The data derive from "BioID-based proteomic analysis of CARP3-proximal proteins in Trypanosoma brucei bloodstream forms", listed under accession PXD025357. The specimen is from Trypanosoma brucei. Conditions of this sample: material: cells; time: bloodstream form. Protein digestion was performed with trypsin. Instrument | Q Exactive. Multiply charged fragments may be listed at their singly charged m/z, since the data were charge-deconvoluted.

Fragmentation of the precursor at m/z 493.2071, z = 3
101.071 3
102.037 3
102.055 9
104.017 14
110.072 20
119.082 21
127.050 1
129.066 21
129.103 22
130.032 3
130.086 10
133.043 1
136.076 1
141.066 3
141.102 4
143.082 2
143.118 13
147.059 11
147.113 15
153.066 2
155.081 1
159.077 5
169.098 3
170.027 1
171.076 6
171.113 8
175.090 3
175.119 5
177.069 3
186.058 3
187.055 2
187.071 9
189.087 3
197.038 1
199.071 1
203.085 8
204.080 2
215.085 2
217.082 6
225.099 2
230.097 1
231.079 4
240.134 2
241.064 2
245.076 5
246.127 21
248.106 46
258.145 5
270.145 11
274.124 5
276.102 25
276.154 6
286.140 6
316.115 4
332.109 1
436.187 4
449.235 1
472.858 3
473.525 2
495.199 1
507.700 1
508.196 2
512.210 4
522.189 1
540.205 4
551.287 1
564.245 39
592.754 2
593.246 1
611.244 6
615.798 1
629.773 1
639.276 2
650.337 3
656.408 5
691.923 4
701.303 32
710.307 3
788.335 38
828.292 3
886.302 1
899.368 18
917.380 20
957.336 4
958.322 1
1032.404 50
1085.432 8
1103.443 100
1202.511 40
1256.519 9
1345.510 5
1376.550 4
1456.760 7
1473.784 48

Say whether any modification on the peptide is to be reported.
Yes. Present: propionamide on C2 and carbamidomethylation on C11.

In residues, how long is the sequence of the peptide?
13 residues in total.

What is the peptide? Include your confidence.
TC(+71.04)VADESHAGC(+57.02)EK
Confidence in the match: 90%
Alternative assignments: none in contention

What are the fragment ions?
101.07 → int(AG-CO)
102.06 → Imm-E
110.07 → Imm-H
129.07 → int(AG)
129.10 → y1-H2O
130.09 → y1-NH3
133.04 → Imm-C(cam)
143.12 → int(VA-CO)
147.11 → y1
159.08 → int(AD-CO)
171.11 → int(VA)
187.07 → int(AD)
189.09 → int(ES-CO)
199.07 → int(ES-H2O)
217.08 → int(ES)
225.10 → int(SH)
245.08 → int(DE)
246.13 → int(C(+71.04)V-CO)
248.11 → a2
258.15 → y2-H2O
274.12 → int(C(+71.04)V)
276.10 → b2
276.15 → y2
286.14 → int(VAD)
316.12 → int(ADE)
332.11 → int(DES)
436.19 → y3
507.70 → y9-H2O++
508.20 → y9-NH3++
564.25 → y5
592.75 → y11-H2O++
593.25 → y11-NH3++
701.30 → y6
788.34 → y7
899.37 → y8-H2O
917.38 → y8
1032.40 → y9
1085.43 → y10-H2O
1103.44 → y10
1202.51 → y11
1376.55 → y12